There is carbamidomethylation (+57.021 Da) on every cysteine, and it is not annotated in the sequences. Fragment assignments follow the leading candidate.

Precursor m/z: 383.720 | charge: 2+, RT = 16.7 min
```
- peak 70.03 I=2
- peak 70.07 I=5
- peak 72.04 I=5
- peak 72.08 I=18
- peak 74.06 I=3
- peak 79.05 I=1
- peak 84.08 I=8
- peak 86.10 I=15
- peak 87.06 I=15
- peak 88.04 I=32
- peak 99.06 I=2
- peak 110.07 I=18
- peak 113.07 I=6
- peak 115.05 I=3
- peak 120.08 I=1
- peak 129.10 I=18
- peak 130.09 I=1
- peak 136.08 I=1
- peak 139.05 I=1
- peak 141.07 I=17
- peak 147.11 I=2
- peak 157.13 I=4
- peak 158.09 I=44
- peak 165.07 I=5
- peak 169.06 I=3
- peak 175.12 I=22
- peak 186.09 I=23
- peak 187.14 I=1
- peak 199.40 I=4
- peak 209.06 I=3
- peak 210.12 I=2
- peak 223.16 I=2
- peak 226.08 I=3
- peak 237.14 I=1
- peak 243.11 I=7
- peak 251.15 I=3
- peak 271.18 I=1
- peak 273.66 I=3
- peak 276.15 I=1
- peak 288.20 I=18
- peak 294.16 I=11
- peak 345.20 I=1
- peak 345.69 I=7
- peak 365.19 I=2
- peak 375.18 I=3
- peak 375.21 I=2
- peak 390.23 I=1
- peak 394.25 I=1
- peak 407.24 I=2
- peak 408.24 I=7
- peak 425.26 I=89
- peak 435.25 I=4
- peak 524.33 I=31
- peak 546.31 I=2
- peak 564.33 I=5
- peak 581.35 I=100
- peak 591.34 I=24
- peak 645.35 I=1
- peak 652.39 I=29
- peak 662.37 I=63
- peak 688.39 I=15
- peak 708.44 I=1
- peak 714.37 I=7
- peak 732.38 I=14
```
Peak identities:
* 175.12 = y1 +R
* 288.20 = y2 +I
* 425.26 = y3 +H
* 524.33 = y4 +V
* 581.35 = y5 +G
* 652.39 = y6 +A
* 186.09 = b2 +NA
* 243.11 = b3 +G
* 271.18 = y2-NH3
* 408.24 = y3-NH3
* 564.33 = y5-NH3
* 169.06 = b2-NH3
* 226.08 = b3-NH3
* 87.06 = a1
* 158.09 = a2
* 375.21 = parent-NH3++
* 223.16 = internal-HI-CO
* 237.14 = internal-VH
* 251.15 = internal-HI
* 294.16 = internal-GVH
* 365.19 = internal-AGVH
* 407.24 = internal-GVHI
* 72.08 = V immonium
* 86.10 = L/I immonium
* 110.07 = H immonium
Match: NAGVHIR
Match confidence: very strong
Calculated mass: 765.4246 Da | Share of listed intensity explained: 63% | Bonds covered: 6 of 6 | Order not fixed by the main ion series: none

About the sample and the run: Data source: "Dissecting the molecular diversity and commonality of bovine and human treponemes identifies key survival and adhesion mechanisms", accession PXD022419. The sample: organism: Treponema phagedenis; material: cell pellet. Peptides were generated by digestion with trypsin. Analysis was carried out on Q Exactive.